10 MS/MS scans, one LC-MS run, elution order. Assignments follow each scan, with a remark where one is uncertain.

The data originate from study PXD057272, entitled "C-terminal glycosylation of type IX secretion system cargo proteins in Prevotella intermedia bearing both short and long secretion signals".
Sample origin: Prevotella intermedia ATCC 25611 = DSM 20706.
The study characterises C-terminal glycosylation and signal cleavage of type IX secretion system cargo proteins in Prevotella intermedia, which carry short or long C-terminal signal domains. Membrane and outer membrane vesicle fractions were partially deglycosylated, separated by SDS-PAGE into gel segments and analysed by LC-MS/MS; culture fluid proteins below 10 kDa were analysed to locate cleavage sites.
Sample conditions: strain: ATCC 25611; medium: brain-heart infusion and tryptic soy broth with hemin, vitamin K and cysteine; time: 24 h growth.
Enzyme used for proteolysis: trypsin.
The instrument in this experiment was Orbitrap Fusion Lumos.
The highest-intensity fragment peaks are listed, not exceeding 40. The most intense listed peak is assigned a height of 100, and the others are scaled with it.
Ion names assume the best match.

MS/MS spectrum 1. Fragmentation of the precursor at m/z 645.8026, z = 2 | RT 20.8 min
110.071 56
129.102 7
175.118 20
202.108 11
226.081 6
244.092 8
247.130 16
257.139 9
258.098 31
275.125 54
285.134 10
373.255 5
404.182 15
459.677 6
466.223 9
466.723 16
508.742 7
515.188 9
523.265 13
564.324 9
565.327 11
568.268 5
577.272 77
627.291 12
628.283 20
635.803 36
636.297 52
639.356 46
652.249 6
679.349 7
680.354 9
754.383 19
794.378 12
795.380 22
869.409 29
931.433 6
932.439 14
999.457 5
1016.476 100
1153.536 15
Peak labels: 175.12 y1; 373.26 y3; 639.36 y5; 754.38 y6; 869.41 y7; 1016.48 y8; 508.74 y8^2+; 1153.54 y9; 577.27 y9^2+; 275.13 b2; 652.25 b5; 459.68 b7^2+; 999.46 y8-NH3; 568.27 y9-H2O^2+; 404.18 b3-H2O; 247.13 a2; 257.14 int. HF-CO; 285.13 int. HF; 515.19 int. HFDD; 110.07 imm. H
Best match: HHFDDHEVVR [high, 99%]
Probably mixed in: QDLHDDFKNR (2+, m/z 644.31): 244.09 b2; 564.32 y4; 679.35 y5; 794.38 y6; 931.43 y7

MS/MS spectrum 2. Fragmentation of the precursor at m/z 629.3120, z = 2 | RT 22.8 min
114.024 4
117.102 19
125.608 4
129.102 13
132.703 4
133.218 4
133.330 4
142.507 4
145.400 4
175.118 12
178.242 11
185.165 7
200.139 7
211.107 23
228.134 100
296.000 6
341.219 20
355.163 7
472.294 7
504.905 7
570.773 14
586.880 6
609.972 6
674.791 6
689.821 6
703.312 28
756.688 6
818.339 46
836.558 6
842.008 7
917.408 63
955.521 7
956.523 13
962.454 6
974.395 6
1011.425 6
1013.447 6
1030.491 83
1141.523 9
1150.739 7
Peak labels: 175.12 y1; 703.31 y6; 818.34 y7; 917.41 y8; 1030.49 y9; 228.13 b2; 341.22 b3; 1141.52 y10-NH3; 570.77 y10-H2O^2+; 211.11 b2-NH3; 200.14 a2
Best match: VQIVDNNNGER [high, 99%]

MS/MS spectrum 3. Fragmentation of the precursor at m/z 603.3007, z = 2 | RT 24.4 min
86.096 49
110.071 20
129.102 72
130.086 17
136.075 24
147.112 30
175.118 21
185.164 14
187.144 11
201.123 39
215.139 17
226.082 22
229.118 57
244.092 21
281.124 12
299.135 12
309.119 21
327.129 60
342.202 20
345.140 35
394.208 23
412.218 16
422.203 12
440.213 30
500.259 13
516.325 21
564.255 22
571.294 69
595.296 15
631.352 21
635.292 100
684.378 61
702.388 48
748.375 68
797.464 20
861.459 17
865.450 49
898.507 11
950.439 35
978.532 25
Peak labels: 175.12 y1; 564.26 y4; 635.29 y5; 748.38 y6; 861.46 y7; 244.09 b2; 345.14 b3; 500.26 y4-CH4SO; 571.29 y5-CH4SO; 684.38 y6-CH4SO; 797.46 y7-CH4SO; 898.51 y8-CH4SO; 226.08 b2-H2O; 327.13 b3-H2O; 440.21 b4-H2O; 86.10 imm. L/I
Best match: ENTLIAQM[Oxidation]NR [high, 99%]
Probably mixed in: VELYADNVRK (2+, m/z 603.83): 147.11 y1; 229.12 b2; 342.20 b3; 516.33 y4; 631.35 y5; 702.39 y6; 865.45 y7; 978.53 y8

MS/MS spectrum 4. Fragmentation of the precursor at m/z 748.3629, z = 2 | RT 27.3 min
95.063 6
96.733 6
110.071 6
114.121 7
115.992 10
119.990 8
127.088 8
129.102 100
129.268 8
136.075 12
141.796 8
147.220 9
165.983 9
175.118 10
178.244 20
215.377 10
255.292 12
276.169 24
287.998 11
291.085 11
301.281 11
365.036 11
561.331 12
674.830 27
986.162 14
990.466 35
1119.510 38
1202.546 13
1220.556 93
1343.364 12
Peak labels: 175.12 y1; 990.47 y8; 1119.51 y9; 1220.56 y10; 674.83 y11^2+; 276.17 b2; 1202.55 y10-H2O
Best match: FKTEC[Carbamidomethyl]DEIIANR [fairly high, 90%]

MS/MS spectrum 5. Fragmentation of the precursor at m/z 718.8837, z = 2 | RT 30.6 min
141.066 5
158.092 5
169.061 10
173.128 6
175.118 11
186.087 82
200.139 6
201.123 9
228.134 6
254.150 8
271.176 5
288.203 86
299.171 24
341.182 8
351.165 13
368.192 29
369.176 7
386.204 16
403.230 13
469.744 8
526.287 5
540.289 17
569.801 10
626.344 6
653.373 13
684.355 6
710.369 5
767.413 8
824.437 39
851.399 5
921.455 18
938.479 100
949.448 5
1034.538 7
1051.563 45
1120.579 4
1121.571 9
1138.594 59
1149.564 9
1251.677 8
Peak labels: 175.12 y1; 288.20 y2; 403.23 y3; 540.29 y4; 653.37 y5; 767.41 y6; 824.44 y7; 938.48 y8; 469.74 y8^2+; 1051.56 y9; 526.29 y9^2+; 1138.59 y10; 569.80 y10^2+; 1251.68 y11; 626.34 y11^2+; 186.09 b2; 299.17 b3; 386.20 b4; 1034.54 b10; 1149.56 b11; 921.46 y8-NH3; 1120.58 y10-H2O; 1121.57 y10-NH3; 169.06 b2-NH3; 368.19 b4-H2O; 369.18 b4-NH3; 158.09 a2; 271.18 a3; 710.37 prec-NH3^2+; 173.13 int. LS-CO; 200.14 int. NL-CO; 201.12 int. LS; 228.13 int. NL
Best match: ANLSINGNLHDIR [high, 99%]

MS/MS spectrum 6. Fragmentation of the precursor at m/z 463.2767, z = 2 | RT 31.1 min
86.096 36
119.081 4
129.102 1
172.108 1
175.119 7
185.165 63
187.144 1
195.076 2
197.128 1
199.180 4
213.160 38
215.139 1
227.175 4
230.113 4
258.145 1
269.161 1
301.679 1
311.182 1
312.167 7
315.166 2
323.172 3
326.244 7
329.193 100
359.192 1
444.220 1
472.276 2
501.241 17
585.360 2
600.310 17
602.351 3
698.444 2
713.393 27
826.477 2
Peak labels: 175.12 y1; 329.19 y3; 444.22 y4; 501.24 y5; 600.31 y6; 713.39 y7; 826.48 y8; 213.16 b2; 326.24 b3; 311.18 y3-H2O; 312.17 y3-NH3; 185.17 a2; 199.18 int. IL-CO; 227.18 int. IL; 86.10 imm. L/I
Best match: VILVGDPGR [high, 99%]

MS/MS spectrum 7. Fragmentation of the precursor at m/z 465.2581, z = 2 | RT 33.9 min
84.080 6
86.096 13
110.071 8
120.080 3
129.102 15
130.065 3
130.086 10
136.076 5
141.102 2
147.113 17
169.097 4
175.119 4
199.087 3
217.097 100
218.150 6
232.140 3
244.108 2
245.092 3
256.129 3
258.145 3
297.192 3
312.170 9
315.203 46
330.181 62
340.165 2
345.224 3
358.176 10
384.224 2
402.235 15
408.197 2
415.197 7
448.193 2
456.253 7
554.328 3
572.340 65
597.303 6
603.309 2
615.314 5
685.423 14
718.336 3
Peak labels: 147.11 y1; 315.20 y3; 415.20 b3; 615.31 b5; 129.10 y1-H2O; 130.09 y1-NH3; 297.19 y3-H2O; 597.30 b5-H2O; 456.25 prec-H2O^2+; 84.08 imm. K-NH3; 86.10 imm. L/I
Best match: LWDSLAPK [medium, 65%]; LWDSLPAK [very low, 5%]; something else [very low, 30%]
These differ by one swap of neighbours.

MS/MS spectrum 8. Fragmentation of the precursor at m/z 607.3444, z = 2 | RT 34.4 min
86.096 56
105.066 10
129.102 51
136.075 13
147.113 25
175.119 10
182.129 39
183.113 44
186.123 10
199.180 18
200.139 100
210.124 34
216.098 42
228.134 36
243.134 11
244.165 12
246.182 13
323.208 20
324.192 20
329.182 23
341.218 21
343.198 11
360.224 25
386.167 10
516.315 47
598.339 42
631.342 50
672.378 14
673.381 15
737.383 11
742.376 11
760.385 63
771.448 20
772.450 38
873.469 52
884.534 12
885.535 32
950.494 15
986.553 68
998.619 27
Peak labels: 147.11 y1; 246.18 y2; 360.22 y3; 516.32 y5; 631.34 y6; 760.39 y7; 873.47 y8; 986.55 y9; 228.13 b2; 341.22 b3; 129.10 y1-H2O; 343.20 y3-NH3; 742.38 y7-H2O; 210.12 b2-H2O; 323.21 b3-H2O; 324.19 b3-NH3; 737.38 b7-H2O; 950.49 b9-H2O; 200.14 a2; 598.34 prec-H2O^2+; 243.13 int. LE; 386.17 int. DGVN; 86.10 imm. L/I
Best match: QVLLEDGVNVK [high, 99%]
Probably mixed in: SQLIVNGNVIR (2+, m/z 606.86): 175.12 y1; 216.10 b2; 329.18 b3; 672.38 y6; 771.45 y7; 884.53 y8

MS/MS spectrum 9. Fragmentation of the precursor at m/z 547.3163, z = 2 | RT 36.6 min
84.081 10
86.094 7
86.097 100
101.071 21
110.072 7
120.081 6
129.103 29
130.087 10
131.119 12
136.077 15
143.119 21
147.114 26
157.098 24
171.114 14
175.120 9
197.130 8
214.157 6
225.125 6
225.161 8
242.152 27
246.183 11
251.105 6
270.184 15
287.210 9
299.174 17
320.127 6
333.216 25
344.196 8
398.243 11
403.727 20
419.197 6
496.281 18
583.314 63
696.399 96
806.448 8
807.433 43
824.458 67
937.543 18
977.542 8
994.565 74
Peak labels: 147.11 y1; 246.18 y2; 333.22 y3; 496.28 y4; 583.31 y5; 696.40 y6; 824.46 y7; 937.54 y8; 994.57 y9; 157.10 b2; 270.18 b3; 398.24 b4; 130.09 y1-NH3; 806.45 y7-H2O; 807.43 y7-NH3; 403.73 y7-H2O^2+; 977.54 y9-NH3; 129.10 a2; 143.12 int. GL-CO; 171.11 int. GL; 214.16 int. LQ-CO; 242.15 int. LQ; 251.11 int. SY; 299.17 int. GLQ; 84.08 imm. K-NH3; 86.10 imm. L/I; 101.07 imm. Q; 136.08 imm. Y
Best match: VGLQLSYSVK [high, 99%]

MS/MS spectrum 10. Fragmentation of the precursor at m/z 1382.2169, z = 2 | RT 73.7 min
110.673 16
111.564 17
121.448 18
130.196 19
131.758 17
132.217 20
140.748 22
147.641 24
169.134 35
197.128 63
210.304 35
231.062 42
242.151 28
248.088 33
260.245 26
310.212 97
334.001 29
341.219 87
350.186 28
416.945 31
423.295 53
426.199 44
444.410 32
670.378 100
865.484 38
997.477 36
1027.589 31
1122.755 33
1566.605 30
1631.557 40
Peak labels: 248.09 y2; 670.38 y6; 242.15 b3; 341.22 b4; 865.48 b9; 231.06 y2-NH3; 310.21 int. PVL; 423.30 int. PVLL; 426.20 int. PAEQ
Best match: AGLVVPAEQPEGENVLM[Oxidation]LVMPVLLND [low, 45%]; AGLVVPAEQPEGENVLMLVM[Oxidation]PVLLND [very low, 15%]; something else [low, 40%]
The peaks do not settle the modification site.